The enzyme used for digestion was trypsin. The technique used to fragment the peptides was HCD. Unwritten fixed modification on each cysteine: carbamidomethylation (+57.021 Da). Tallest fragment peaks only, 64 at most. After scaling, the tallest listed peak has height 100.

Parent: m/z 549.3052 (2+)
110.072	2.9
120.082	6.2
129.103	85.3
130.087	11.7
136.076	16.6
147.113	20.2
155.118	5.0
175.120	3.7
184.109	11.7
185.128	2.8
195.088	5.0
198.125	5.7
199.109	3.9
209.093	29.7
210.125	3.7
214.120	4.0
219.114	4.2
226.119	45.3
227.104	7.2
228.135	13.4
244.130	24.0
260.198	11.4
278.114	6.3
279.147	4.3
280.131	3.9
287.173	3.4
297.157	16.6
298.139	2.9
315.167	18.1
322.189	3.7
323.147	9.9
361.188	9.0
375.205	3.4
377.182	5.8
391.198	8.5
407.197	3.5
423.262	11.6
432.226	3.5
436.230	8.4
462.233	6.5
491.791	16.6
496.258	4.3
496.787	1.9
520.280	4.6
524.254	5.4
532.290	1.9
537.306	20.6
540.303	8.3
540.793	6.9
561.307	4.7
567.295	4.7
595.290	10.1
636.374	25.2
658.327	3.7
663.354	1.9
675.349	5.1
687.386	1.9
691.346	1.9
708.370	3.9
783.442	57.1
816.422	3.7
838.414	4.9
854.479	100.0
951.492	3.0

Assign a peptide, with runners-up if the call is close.
DKAFVNYLK
P(correct): 99%
Also possible: none

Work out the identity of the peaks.
854.479 y7, 129.103 y1-H2O, 783.442 y6, 226.119 b2-H2O, 636.374 y5, 244.130 b2, 537.306 y4, 147.113 y1, 315.167 b3, 491.791 y8++, 136.076 immonium Y, 297.157 b3-H2O, 130.087 y1-NH3, 423.262 y3, 260.198 y2, 361.188 internal-FVN, 391.198 internal-NYL, 540.303 p-H2O++, 227.104 b2-NH3, 540.793 p-NH3++, 462.233 b4, 278.114 internal-NY, 120.082 immonium F, 377.182 internal-VNY, 524.254 internal-FVNY, 675.349 b6, 838.414 b7, 561.307 b5, 520.280 y4-NH3, 219.114 internal-AF, 214.120 internal-VN, 658.327 b6-NH3, 432.226 internal-AFVN, 287.173 a3, 951.492 b8, 298.139 b3-NH3